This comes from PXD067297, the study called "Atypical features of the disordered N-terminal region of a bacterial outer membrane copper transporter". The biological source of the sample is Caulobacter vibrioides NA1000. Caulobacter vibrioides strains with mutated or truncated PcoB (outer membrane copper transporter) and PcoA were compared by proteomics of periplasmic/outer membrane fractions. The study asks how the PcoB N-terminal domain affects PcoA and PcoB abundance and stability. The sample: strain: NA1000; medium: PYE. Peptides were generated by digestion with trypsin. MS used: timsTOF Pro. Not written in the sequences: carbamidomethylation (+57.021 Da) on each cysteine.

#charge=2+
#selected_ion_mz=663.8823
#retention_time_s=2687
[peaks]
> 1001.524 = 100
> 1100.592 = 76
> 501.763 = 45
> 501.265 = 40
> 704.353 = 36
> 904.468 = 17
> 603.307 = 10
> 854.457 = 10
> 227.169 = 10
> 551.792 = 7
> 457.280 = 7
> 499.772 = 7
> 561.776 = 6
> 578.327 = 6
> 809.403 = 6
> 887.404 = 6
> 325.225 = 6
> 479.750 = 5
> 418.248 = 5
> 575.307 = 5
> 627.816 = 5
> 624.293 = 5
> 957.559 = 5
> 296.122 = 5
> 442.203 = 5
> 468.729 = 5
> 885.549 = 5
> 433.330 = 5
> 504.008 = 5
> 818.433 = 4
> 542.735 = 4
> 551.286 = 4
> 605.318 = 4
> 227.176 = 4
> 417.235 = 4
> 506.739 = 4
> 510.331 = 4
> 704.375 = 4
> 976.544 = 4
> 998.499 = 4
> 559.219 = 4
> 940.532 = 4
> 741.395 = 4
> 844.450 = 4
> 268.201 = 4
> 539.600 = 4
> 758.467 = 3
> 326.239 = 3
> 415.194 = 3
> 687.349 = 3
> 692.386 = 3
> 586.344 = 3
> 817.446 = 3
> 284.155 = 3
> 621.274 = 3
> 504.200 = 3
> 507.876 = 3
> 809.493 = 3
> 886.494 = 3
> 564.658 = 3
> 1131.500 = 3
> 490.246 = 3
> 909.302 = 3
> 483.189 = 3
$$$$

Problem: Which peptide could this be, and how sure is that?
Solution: {"LLVPSLTADRLE": 0.99}

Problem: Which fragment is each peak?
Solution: 1001.524 is y9+; 1100.592 is y10+; 501.763 is y9++ 13C; 501.265 is y9++; 704.353 is y6+; 904.468 is y8+; 603.307 is y5+; 227.176 is b2+; 510.331 is b5+; 326.239 is b3+; 817.446 is y7+

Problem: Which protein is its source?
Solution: GntR-family transcriptional regulator (CCNA_03244, A0A0H3CBW0), residues 74 to 85.

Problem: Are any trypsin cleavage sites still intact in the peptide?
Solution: The chain stayed uncut after R10, which makes 1.

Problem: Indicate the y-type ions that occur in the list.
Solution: y5, y6, y7, y8, y9 and y10.